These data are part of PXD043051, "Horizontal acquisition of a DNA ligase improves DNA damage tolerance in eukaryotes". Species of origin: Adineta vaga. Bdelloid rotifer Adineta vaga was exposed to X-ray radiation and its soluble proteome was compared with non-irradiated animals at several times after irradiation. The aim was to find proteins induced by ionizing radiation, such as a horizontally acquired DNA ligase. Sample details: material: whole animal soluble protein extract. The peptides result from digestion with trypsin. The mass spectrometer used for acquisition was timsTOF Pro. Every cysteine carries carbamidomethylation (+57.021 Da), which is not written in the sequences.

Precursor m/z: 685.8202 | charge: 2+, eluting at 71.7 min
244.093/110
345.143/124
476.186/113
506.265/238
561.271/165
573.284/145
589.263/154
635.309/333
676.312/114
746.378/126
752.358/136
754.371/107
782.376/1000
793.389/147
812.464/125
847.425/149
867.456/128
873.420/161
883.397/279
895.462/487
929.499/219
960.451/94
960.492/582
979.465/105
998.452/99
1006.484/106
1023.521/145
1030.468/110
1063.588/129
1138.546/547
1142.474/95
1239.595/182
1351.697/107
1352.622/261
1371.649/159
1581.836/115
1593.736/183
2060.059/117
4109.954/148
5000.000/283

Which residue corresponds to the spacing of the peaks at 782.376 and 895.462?
With a residue mass of 113.084, leucine or isoleucine (L/I) matches the gap of 113.086.

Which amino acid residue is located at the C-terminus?
Lysine (K)

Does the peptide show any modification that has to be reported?
No, there is none to report.

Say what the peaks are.
506.265 y4 | 635.309 y5 +E | 782.376 y6 +F | 895.462 y7 +L | 1023.521 y8 +Q | 1138.546 y9 +D | 1239.595 y10 +T | 476.186 b4 | 589.263 b5 +L | 1006.484 y8-NH3 | 960.451 b8-H2O | 561.271 a5 | 244.093 int(DQ) | 345.143 int(TDQ)

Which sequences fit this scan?
MTDQLFELMDK
Match confidence: 99%

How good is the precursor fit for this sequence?
m/z calculated: 685.8202. Resulting error: +0.1 ppm.

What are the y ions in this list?
y4, y5, y6, y7, y8, y9 and y10.